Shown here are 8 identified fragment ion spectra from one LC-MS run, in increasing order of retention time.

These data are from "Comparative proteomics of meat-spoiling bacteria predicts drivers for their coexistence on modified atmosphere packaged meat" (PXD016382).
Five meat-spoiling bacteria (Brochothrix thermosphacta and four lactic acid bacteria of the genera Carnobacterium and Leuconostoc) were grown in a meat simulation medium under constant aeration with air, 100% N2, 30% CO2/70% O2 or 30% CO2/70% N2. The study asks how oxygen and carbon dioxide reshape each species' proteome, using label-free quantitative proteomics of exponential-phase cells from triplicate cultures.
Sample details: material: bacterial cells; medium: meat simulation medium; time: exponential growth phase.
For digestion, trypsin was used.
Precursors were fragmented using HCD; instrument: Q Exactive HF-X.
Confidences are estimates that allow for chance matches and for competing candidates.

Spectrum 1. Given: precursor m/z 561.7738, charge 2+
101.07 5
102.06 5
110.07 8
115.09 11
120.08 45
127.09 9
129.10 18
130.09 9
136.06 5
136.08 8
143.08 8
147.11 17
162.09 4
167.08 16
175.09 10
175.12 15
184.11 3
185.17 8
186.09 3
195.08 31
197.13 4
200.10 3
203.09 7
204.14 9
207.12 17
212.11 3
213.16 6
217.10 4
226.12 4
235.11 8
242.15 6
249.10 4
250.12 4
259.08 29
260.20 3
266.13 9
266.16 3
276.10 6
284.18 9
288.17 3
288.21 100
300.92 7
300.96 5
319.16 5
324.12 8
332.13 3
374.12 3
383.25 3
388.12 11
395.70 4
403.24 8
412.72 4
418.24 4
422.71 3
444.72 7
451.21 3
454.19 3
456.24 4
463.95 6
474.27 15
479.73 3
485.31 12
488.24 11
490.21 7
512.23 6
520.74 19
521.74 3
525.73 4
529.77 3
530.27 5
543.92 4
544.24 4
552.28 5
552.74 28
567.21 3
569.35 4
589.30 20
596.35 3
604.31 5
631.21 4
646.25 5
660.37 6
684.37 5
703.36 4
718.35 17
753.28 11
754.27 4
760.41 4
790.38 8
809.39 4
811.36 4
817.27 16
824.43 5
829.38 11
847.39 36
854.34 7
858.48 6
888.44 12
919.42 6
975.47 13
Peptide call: FSGM[Oxidation]DSVVHK
ID confidence: 0.99
Runners-up: nothing close
Monoisotopic mass: 1121.5175 Da; Precursor error: +13.8 ppm; Bond coverage: 7 of 9; Observed mass: 1121.533 Da
Peak annotations: y1 147.11; y2 284.18; y3 383.25; y5 569.35; y6 684.37; y8 888.44; y8^2+ 444.72; y9 975.47; y9^2+ 488.24; b2 235.11; y1-18 129.10; y1-17 130.09; y2-18 266.16; y8-64 824.43; y8-64^2+ 412.72; y9-64^2+ 456.24; b2-18 217.10; a2 207.12; Imm-H 110.07; Imm-F 120.08
Probably co-isolated: QM[Oxidation]EEDADIR, 2+, precursor 561.75. Ions: y1 175.12; b2 276.10; y2 288.21; y3 403.24; y4 474.27; y5 589.30; y6 718.35; y7 847.39

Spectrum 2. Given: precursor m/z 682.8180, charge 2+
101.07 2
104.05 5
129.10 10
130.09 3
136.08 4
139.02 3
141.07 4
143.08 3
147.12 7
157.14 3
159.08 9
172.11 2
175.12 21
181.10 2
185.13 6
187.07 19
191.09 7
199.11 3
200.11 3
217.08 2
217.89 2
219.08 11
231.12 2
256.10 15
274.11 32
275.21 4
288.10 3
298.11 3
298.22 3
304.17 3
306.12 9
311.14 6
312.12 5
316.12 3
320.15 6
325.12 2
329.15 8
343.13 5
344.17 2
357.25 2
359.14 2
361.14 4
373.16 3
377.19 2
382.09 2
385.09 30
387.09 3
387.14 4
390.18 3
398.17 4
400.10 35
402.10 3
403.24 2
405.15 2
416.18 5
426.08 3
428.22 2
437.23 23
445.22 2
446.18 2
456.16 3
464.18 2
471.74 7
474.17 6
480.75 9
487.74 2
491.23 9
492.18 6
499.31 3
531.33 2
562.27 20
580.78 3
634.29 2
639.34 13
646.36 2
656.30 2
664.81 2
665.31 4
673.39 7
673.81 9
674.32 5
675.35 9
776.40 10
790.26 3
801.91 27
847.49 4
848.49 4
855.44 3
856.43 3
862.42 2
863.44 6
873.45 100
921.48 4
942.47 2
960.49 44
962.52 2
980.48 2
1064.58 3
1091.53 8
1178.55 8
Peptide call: GESMSPTLANSDR
ID confidence: 0.99
Runners-up: nothing close
Monoisotopic mass: 1363.6038 Da; Precursor error: +12.9 ppm; Bond coverage: 10 of 12; Observed mass: 1363.621 Da
Peak annotations: y1 175.12; y3 377.19; y4 491.23; y5 562.27; y6 675.35; y7 776.40; y8 873.45; y8^2+ 437.23; y9 960.49; y9^2+ 480.75; y10 1091.53; y11 1178.55; b2 187.07; b3 274.11; b4 405.15; b5 492.18; y8-18 855.44; y8-17 856.43; y8-18^2+ 428.22; y9-18^2+ 471.74; y11-18^2+ 580.78; b3-18 256.10; b4-18 387.14; b5-18 474.17; a2 159.08; a5 464.18; precursor-18^2+ 673.81; internal LA-28 157.14; internal PT-18 181.10; internal LA 185.13; internal SM-28 191.09; internal PT 199.11; internal ES 217.08; internal SM 219.08; internal SMS-18 288.10; internal SMS 306.12; Imm-M 104.05

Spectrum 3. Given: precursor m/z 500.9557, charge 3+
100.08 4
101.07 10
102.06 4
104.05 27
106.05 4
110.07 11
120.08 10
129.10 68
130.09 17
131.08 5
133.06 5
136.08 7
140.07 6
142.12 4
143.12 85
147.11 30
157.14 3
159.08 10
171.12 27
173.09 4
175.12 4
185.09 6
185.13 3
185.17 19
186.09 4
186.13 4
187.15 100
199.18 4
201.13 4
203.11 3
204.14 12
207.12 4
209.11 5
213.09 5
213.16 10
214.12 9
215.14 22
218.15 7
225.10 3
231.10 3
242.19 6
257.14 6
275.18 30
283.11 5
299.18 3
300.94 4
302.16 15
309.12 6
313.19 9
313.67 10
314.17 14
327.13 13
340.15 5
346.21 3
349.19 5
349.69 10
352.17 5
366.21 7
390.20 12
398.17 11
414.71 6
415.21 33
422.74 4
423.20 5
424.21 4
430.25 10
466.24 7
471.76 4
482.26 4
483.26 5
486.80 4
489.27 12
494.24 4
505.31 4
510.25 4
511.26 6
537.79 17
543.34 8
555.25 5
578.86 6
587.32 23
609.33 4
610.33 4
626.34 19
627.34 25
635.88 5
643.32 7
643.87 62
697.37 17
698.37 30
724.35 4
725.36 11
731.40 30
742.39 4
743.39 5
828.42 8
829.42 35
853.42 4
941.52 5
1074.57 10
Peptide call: ETNALLKPESIASK
ID confidence: 0.90
Runners-up: nothing close
Monoisotopic mass: 1499.8195 Da; Precursor error: +17.1 ppm; Bond coverage: 8 of 13; Observed mass: 1499.845 Da
Peak annotations: y1 147.11; y5 505.31; y7 731.40; y7^2+ 366.21; y8^2+ 430.25; y9^2+ 486.80; y10^2+ 543.34; y11^2+ 578.86; y12^2+ 635.88; b2 231.10; y1-18 129.10; y1-17 130.09; y4-17^2+ 201.13; b2-18 213.09; b3-18 327.13; b4-18 398.17; b5-18 511.26; a1 102.06; a2 203.11

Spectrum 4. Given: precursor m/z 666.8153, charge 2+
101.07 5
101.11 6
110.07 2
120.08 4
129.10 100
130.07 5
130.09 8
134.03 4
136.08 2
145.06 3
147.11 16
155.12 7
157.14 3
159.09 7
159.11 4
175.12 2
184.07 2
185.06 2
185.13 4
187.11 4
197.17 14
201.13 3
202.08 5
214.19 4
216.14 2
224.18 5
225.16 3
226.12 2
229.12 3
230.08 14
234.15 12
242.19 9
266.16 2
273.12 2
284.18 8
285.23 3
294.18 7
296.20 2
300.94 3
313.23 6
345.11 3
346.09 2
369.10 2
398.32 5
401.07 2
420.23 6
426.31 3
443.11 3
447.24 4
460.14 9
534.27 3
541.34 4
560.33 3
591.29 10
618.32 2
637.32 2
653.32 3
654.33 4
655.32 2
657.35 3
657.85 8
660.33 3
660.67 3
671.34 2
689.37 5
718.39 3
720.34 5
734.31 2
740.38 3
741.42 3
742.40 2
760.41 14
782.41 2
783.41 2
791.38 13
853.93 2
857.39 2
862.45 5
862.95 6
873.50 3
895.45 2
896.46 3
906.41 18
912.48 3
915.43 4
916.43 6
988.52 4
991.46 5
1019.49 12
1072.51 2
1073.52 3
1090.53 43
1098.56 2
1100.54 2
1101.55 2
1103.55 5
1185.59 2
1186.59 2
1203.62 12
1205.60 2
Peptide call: NDDDIAELYHK
ID confidence: 0.99
Runners-up: nothing close
Monoisotopic mass: 1331.5994 Da; Precursor error: +12.5 ppm; Bond coverage: 9 of 10; Observed mass: 1331.616 Da
Peak annotations: y1 147.11; y2 284.18; y3 447.24; y4 560.33; y5 689.37; y6 760.41; y7 873.50; y8 988.52; y9 1103.55; b2 230.08; b3 345.11; b4 460.14; y1-18 129.10; y1-17 130.09; y2-18 266.16; y6-18 742.40; b4-17 443.11; a2 202.08; Imm-K 101.11; Imm-H 110.07; Imm-Y 136.08
Probably co-isolated: KIALDAEGNWSK, 2+, precursor 666.36. Ions: y2 234.15; b2 242.19; b3 313.23; y3 420.23; b4 426.31; y4 534.27; y5 591.29; y6 720.34; b7 741.42; y7 791.38; y8 906.41; y9 1019.49; y10 1090.53; y11 1203.62

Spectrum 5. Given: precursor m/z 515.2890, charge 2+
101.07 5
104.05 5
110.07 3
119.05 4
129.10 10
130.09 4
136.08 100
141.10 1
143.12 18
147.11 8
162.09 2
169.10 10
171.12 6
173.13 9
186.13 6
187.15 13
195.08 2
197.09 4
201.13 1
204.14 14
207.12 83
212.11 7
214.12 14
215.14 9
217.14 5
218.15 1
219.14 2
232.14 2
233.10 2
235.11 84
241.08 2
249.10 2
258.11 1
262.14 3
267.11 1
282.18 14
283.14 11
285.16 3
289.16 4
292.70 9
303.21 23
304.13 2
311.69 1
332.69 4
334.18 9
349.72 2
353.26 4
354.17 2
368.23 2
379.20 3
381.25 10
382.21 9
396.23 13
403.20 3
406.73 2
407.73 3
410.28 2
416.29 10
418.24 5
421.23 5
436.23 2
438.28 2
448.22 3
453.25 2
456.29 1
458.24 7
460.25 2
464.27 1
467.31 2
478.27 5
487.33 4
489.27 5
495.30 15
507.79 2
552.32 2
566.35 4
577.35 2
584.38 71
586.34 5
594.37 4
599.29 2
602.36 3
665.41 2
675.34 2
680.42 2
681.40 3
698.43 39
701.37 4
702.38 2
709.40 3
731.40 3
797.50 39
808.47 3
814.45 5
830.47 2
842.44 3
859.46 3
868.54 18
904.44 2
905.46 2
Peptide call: GIQELAGVDK
ID confidence: 0.90
Runners-up: nothing close
Monoisotopic mass: 1028.5502 Da; Precursor error: +12.8 ppm; Bond coverage: 7 of 9; Observed mass: 1028.563 Da
Peak annotations: y1 147.11; y2 262.14; y4 418.24; y5 489.27; y6 602.36; y7 731.40; y8 859.46; b2 171.12; y1-18 129.10; y1-17 130.09; y8-17 842.44; y8-18^2+ 421.23; a2 143.12; Imm-Q 101.07

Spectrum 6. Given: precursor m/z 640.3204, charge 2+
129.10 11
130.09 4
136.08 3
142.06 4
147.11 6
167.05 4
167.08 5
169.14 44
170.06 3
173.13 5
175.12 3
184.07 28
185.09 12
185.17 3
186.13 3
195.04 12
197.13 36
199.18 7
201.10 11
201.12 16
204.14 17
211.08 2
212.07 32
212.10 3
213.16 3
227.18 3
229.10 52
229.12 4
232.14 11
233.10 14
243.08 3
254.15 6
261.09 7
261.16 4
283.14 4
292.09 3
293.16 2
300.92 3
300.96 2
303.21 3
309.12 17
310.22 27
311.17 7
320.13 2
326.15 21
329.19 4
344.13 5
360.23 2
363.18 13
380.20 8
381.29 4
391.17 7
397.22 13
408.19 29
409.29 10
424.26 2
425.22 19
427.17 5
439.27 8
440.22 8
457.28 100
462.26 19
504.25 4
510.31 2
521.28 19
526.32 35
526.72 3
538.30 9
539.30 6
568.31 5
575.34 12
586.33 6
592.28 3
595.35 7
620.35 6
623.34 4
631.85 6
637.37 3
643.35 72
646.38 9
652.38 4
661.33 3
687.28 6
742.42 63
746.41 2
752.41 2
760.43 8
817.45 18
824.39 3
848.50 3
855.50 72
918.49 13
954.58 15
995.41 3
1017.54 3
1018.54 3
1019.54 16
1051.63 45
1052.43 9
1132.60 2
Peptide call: EMTTGNAIVMGR
ID confidence: 0.90
Runners-up: nothing close
Monoisotopic mass: 1278.6060 Da; Precursor error: +15.8 ppm; Bond coverage: 10 of 11; Observed mass: 1278.626 Da
Peak annotations: y1 175.12; y2 232.14; y3 363.18; y4 462.26; y5 575.34; y6 646.38; y7 760.43; y8 817.45; y9 918.49; y10 1019.54; b2 261.09; b2-18 243.08; b3-18 344.13; b7-18 687.28; a2 233.10

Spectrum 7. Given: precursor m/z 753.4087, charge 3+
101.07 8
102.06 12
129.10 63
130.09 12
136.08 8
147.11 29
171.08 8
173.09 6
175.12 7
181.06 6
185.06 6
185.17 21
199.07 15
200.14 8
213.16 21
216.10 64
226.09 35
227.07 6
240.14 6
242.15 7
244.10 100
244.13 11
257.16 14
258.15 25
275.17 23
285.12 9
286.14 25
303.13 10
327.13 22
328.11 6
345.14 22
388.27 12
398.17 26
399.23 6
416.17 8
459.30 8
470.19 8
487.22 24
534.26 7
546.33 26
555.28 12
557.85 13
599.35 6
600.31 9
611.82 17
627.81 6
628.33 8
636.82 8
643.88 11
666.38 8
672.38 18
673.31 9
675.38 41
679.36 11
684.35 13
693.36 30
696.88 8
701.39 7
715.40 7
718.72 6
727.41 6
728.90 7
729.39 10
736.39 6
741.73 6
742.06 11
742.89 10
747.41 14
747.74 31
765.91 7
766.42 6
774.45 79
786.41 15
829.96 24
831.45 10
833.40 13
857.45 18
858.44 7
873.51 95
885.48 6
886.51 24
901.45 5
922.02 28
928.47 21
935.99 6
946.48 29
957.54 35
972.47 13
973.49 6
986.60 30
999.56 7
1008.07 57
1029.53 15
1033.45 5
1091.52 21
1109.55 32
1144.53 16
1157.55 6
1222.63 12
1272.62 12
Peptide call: NETAAIKEDGDKIVVESALQK
ID confidence: 0.99
Runners-up: nothing close
Monoisotopic mass: 2257.1802 Da; Precursor error: +10.7 ppm; Bond coverage: 18 of 20; Observed mass: 2257.204 Da
Peak annotations: y1 147.11; y2 275.17; y4 459.30; y5 546.33; y6 675.38; y7 774.45; y8 873.51; y9 986.60; y10^2+ 557.85; y12^2+ 643.88; y13^2+ 701.39; y14^2+ 765.91; y15^2+ 829.96; y16^2+ 886.51; y17^2+ 922.02; y18^2+ 957.54; y19^2+ 1008.07; y19^3+ 672.38; b2 244.10; b3 345.14; b5 487.22; b6 600.31; b8 857.45; b9 972.47; b11 1144.53; b12 1272.62; b12^2+ 636.82; b13^2+ 693.36; b14^2+ 742.89; b18^2+ 935.99; y1-18 129.10; y1-17 130.09; y2-18 257.16; y2-17 258.15; y19-17^2+ 999.56; b2-18 226.09; b2-17 227.07; b3-18 327.13; b3-17 328.11; b4-18 398.17; b5-17 470.19; b12-18^2+ 627.81; b13-18^2+ 684.35; a2 216.10; precursor-18^3+ 747.41; precursor-17^3+ 747.74; internal TA 173.09; internal IV-28 185.17; internal IV 213.16; internal LQ 242.15; internal DK 244.13; Imm-Q 101.07; Imm-E 102.06
Probably co-isolated: DGIIYIGRPTC[Carbamidomethyl]DK, 2+, precursor 754.39. Ions: b3 286.14; b4 399.23; y7 833.40; y9 1109.55

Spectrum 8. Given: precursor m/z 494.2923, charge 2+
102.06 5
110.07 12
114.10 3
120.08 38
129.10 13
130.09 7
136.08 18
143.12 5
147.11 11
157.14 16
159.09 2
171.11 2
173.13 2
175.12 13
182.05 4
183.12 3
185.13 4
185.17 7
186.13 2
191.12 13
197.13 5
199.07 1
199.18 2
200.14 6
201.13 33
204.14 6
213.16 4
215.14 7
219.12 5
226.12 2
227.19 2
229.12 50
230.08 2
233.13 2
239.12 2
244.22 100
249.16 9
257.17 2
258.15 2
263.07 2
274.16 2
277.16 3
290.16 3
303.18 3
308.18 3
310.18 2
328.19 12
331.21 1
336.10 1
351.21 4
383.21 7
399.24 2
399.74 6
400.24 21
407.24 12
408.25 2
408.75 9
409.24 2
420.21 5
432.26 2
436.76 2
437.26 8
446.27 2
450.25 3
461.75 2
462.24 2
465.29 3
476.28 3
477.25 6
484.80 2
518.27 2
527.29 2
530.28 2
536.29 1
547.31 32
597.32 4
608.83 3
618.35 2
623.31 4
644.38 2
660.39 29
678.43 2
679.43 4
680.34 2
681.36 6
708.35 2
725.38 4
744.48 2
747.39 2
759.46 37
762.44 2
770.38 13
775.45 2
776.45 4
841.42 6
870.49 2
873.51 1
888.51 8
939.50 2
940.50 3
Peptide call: VEVIFPQR
ID confidence: 0.99
Runners-up: nothing close
Monoisotopic mass: 986.5549 Da; Precursor error: +15.3 ppm; Bond coverage: 7 of 7; Observed mass: 986.570 Da
Peak annotations: y1 175.12; y2 303.18; y3 400.24; y4 547.31; y4^2+ 274.16; y5 660.39; y6 759.46; y7 888.51; b2 229.12; b3 328.19; y3-17 383.21; y4-17 530.28; y7-18 870.49; b3-18 310.18; a2 201.13; Imm-E 102.06; Imm-F 120.08
Probably co-isolated: FAFSEPYK, 2+, precursor 494.75. Ions: y1 147.11; b2 219.12; y3 407.24; y5 623.31; y6 770.38; y7 841.42